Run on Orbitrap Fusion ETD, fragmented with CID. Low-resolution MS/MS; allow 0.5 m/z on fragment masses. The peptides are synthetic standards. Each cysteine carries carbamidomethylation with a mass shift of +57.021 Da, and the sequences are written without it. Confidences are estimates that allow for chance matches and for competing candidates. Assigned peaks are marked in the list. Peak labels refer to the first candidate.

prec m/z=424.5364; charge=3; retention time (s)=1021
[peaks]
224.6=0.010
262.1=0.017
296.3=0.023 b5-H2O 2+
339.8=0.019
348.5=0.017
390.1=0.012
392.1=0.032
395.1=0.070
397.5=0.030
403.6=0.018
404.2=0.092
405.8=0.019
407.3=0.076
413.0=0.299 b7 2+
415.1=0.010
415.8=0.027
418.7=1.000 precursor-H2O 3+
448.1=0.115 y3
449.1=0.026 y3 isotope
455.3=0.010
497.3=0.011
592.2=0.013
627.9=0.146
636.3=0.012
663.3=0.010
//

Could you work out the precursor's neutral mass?
Evaluating 3 × (m/z − 1.00728) gives 1270.587 Da.

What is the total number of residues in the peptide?
It contains 10 residues.

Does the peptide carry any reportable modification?
Yes, it has oxidation on M5.

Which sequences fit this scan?
QPHVM(ox)SQWSR
Posterior probability: 0.99
Not ruled out: none in contention

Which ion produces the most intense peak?
You are looking at precursor-H2O 3+ at m/z 418.7, which corresponds to the whole peptide after loss of water.